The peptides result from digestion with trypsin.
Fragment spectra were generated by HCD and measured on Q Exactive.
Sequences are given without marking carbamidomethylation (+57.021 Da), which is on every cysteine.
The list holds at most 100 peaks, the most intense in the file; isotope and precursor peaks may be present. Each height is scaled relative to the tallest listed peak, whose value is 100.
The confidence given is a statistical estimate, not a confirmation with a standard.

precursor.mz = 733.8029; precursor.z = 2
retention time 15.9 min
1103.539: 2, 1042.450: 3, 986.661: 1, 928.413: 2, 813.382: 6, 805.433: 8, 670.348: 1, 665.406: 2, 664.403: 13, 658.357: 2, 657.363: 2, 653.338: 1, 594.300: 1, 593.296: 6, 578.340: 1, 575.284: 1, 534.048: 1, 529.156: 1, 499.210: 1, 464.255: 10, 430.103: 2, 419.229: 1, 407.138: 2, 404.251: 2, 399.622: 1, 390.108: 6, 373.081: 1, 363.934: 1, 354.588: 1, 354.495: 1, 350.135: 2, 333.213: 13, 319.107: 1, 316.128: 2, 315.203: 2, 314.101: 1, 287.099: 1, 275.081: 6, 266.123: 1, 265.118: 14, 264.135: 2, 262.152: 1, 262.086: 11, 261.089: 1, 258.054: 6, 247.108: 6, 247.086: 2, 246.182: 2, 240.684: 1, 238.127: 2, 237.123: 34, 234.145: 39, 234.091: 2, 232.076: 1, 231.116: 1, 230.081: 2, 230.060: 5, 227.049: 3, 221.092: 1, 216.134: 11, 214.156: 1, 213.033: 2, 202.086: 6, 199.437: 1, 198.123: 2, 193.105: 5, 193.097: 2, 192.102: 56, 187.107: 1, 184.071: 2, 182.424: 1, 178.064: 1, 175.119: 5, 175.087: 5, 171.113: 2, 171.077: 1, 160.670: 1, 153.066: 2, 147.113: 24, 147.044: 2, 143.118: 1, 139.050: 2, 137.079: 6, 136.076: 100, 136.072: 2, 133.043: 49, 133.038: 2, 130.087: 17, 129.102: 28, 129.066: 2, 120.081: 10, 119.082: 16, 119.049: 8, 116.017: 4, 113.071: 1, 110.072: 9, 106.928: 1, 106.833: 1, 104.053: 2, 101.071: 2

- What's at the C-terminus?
  Lysine, symbol K.

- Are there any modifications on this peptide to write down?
  Yes. Mods: deamidation on Q8.

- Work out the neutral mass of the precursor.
  M = (m/z − 1.00728) × 2 = 1465.591 Da.

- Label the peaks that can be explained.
  y1 +K	147.113
y2 +S	234.145
y3 +V	333.213
y4 +M	464.255
y5 +Q[+0.9840]	593.296
y7 +GY	813.382
y8 +D	928.413
y9 +N	1042.450
b2 +YT	265.118
y1-H2O	129.102
y1-NH3	130.087
y2-H2O	216.134
y3-H2O	315.203
y5-H2O	575.284
b2-H2O	247.108
b3-H2O	407.138
a2	237.123
internal VS	187.107
internal GY-CO	193.097
internal GY	221.092
internal MV	231.116
internal TC-CO	234.091
internal CN-CO	247.086
internal Q[+0.9840]M	261.089
internal TC	262.086
internal CN	275.081
internal NDG	287.099
internal GYQ[+0.9840]	350.135
internal CND	390.108
immonium M	104.053
immonium C(cam)	133.043
immonium Y	136.076
immonium Y isotope	137.079
a2 isotope	238.127
b2 isotope	266.123
y5 isotope	594.300

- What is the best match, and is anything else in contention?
  YTCNDGYQ[+0.9840]MVSK
Confidence: near certain, 99%
Close rivals: none in contention

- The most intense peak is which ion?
  The signal at m/z 136.076 is annotated immonium Y: the immonium ion of tyrosine.

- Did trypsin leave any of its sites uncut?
  No.

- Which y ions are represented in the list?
  y1, y2, y3, y4, y5, y7, y8 and y9.

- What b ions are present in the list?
  b2.